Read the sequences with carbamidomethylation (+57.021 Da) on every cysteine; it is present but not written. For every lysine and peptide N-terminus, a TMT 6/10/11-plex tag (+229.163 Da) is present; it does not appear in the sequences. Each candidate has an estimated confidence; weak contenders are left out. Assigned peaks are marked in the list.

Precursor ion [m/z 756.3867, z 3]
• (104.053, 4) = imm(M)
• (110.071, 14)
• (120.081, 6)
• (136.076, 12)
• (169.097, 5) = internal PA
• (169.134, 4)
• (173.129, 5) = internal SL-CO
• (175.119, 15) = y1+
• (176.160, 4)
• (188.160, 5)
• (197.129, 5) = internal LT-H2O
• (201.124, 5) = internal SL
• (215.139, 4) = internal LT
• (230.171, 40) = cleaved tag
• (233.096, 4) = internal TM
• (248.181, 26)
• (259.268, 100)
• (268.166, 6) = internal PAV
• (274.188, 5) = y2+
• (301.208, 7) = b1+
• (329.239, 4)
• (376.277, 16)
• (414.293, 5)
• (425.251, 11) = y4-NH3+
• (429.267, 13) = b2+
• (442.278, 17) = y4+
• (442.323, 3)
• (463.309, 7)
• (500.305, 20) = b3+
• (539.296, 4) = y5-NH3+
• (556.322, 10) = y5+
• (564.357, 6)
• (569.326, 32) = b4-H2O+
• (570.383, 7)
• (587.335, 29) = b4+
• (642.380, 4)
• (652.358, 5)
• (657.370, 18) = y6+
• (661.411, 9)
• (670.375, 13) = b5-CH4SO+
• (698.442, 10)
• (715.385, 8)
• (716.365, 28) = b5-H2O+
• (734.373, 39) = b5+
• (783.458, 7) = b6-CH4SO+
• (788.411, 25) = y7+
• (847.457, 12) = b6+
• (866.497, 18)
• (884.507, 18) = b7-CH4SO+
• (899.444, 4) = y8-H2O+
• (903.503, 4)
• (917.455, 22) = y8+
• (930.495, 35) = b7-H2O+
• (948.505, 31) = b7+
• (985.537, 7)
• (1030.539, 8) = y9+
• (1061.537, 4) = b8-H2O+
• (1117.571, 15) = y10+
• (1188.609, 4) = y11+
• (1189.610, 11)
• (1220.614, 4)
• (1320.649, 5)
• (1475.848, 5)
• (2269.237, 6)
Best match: AQASM(ox)LTMASLEMTNPAVR
ID confidence: 99%
Close rivals: none
Calculated monoisotopic mass: 2266.1323 Da; Precursor error: +2.7 ppm; Share of listed intensity explained: 62%; Backbone bonds with an ion: 17 of 18; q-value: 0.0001; Organism: Bacillus subtilis; Precursor neutral mass: 2266.138 Da

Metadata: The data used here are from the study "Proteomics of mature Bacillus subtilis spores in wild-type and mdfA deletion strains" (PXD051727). The sample was obtained from Bacillus subtilis PY79. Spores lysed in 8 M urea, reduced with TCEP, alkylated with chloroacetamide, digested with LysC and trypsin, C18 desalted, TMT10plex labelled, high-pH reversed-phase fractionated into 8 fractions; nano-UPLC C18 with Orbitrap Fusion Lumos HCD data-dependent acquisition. Digestion protease: trypsin.